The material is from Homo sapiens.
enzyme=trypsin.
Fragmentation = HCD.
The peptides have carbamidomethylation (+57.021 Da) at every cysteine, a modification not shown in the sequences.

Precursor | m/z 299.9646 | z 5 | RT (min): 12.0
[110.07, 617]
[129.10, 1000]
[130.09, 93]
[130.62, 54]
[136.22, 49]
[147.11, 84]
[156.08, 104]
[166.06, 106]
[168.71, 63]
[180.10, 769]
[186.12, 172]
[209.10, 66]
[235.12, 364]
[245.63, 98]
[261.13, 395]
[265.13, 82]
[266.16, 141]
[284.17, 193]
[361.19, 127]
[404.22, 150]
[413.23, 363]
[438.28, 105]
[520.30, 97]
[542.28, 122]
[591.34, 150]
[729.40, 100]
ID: IM[Oxidation]PGAGKPHAHVHK, probability 90%
Mods: oxidation on M2
Formula: C66H106N22O16S
Matched intensity: 57%
Bonds covered: 6 of 13
Protein's organism: Homo sapiens
Order not fixed by the main ion series: I1-M2, P3-K7, P8-H9, H11-V12
Peak labels: y1 = 147.11, y2 = 284.17, y4 = 520.30, y5 = 591.34, y7++ = 413.23, b2 = 261.13, y1-H2O = 129.10, y1-NH3 = 130.09, y2-H2O = 266.16, int. PHAHV = 542.28, H immonium = 110.07